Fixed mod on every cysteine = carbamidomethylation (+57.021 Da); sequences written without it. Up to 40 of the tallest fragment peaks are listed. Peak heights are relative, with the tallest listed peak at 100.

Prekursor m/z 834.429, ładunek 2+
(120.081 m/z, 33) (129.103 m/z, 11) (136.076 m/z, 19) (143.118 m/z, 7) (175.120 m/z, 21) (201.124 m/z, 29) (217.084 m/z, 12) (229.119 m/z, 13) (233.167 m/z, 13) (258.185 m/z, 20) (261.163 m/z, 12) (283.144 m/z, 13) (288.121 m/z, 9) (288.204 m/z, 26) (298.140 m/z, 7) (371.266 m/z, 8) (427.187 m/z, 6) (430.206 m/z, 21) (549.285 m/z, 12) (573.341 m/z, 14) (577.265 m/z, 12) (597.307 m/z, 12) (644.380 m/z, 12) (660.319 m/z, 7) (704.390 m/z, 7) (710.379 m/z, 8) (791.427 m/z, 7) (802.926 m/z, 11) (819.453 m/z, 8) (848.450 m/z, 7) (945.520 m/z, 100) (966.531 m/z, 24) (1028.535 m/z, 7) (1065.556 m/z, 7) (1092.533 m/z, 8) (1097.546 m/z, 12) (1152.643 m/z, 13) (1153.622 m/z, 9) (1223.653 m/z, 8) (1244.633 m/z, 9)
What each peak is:
  120.081 imm(F)
  288.204 y2
  175.120 y1
  136.076 imm(Y)
  233.167 a2
  549.285 y9++
  597.307 y5
  1097.546 y9
  261.163 b2
  1244.633 y10
Top hit: FLYFSNWLHGDLR
Match confidence: high
Intensity explained: 29%
Protein match: Methanethiol oxidase (SELENBP1, Q13228)
Taxon: Homo sapiens

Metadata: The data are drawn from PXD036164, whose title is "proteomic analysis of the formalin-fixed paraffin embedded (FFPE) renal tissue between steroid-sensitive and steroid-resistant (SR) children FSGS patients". The origin of the sample is Homo sapiens. Protease for the digest: trypsin. Fragment spectra were generated by HCD and measured on Q Exactive HF.